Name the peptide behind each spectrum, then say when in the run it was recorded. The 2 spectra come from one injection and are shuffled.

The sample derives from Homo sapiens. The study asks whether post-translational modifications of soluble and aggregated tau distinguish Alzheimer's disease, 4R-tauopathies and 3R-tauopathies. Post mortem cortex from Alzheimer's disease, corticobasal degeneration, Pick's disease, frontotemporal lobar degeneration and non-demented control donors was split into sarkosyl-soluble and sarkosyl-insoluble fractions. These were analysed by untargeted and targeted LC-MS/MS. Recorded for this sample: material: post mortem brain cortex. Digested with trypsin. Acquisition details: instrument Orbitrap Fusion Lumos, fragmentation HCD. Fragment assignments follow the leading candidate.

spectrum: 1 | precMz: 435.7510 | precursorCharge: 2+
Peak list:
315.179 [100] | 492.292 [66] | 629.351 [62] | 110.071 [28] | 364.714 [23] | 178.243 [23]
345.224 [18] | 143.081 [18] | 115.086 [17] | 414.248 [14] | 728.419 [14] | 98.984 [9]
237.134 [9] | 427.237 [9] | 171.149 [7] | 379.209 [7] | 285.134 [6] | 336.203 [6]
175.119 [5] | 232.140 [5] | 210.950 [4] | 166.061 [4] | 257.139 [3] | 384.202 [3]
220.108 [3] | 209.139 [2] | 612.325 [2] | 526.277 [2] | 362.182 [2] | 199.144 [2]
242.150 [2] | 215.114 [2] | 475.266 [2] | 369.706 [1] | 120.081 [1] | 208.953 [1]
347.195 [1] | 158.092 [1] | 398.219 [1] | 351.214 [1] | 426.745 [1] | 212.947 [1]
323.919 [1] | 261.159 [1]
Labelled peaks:
* 175.119 = y1 +R
* 232.140 = y2 +G
* 345.224 = y3 +L
* 492.292 = y4 +F
* 629.351 = y5 +H
* 315.179 = y5++
* 728.419 = y6 +V
* 364.714 = y6++
* 143.081 = b1 +[Carbamyl]-V
* 242.150 = b2 +V
* 379.209 = b3 +H
* 526.277 = b4 +F
* 158.092 = y1-NH3
* 215.114 = y2-NH3
* 475.266 = y4-NH3
* 612.325 = y5-NH3
* 115.086 = a1
* 351.214 = a3
* 426.745 = p-H2O++
* 427.237 = p-NH3++
* 209.139 = internal VH-CO
* 237.134 = internal VH
* 257.139 = internal HF-CO
* 261.159 = internal FL
* 285.134 = internal HF
* 384.202 = internal VHF
* 398.219 = internal HFL
* 110.071 = immonium H
* 120.081 = immonium F
Proposed sequence: [Carbamyl]-VVHFLGR (prob. 0.90)
RT (min): 39.4

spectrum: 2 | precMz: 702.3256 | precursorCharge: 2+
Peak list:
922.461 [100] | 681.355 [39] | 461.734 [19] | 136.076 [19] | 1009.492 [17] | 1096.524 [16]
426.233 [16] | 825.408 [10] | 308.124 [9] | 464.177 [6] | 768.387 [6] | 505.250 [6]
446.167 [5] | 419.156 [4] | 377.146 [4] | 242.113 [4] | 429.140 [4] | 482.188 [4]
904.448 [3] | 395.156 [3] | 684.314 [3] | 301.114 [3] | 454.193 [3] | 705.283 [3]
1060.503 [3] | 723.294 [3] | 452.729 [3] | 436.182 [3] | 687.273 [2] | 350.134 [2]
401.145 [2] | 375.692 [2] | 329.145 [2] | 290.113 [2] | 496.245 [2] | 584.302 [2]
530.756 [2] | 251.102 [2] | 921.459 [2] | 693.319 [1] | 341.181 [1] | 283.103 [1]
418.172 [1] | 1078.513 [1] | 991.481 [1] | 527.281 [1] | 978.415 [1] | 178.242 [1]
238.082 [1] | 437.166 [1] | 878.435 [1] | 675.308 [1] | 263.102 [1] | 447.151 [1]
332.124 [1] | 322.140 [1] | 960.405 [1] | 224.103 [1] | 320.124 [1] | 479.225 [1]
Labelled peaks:
* 426.233 = y4
* 527.281 = y5 +T
* 584.302 = y6 +G
* 681.355 = y7 +P
* 341.181 = y7++
* 768.387 = y8 +S
* 825.408 = y9 +G
* 922.461 = y10 +P
* 461.734 = y10++
* 1009.492 = y11 +S
* 505.250 = y11++
* 1096.524 = y12 +S
* 308.124 = b3 +SGY
* 395.156 = b4 +S
* 482.188 = b5 +S
* 723.294 = b8 +PGS
* 978.415 = b11 +PGT
* 375.692 = y8-H2O++
* 904.448 = y10-H2O
* 452.729 = y10-H2O++
* 991.481 = y11-H2O
* 496.245 = y11-H2O++
* 1078.513 = y12-H2O
* 290.113 = b3-H2O
* 377.146 = b4-H2O
* 464.177 = b5-H2O
* 705.283 = b8-H2O
* 960.405 = b11-H2O
* 454.193 = a5
* 693.319 = p-H2O++
* 224.103 = internal SPG-H2O
* 242.113 = internal SPG
* 251.102 = internal YS
* 329.145 = internal SSPG
* 136.076 = immonium Y
Proposed sequence: SGYSSPGSPGTPGSR[Label:13C(6)15N(4)] (prob. 0.99)
RT (min): 19.2